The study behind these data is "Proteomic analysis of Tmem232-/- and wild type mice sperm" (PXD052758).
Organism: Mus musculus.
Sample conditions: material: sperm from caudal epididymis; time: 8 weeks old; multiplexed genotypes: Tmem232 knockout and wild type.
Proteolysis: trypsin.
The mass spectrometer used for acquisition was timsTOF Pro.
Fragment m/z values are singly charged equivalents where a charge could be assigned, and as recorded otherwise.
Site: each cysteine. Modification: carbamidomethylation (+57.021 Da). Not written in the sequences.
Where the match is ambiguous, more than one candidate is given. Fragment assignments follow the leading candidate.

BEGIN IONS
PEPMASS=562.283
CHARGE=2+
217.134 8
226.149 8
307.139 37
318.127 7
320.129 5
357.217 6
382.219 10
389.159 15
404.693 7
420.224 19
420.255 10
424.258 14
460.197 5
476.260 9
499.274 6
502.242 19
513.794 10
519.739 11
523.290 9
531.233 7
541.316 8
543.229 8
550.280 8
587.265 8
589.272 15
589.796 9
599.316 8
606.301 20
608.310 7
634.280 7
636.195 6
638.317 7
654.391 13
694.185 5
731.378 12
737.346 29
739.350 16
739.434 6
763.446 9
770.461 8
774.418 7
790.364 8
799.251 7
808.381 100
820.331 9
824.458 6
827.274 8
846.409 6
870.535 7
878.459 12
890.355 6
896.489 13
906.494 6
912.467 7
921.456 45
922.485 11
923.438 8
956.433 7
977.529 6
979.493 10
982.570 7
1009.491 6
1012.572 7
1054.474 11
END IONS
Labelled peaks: 307.139 = y2, 420.224 = y3, 606.301 = y4, 737.346 = y5, 808.381 = y6, 404.693 = y6^2, 921.456 = y7, 589.272 = y4-NH3, 389.159 = int AMW, 460.197 = int WLC, 502.242 = int IAMW
Shortlist:
#1 TTIAMWLCK - very high
Chemical formula: C50H82N12O13S2
Theoretical neutral mass: 1122.5566 Da
Matched intensity: 42%
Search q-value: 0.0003
Source protein: Adenylate kinase 8 (Ak8, Q32M07)
Position in protein: 71-79
Organism: Mus musculus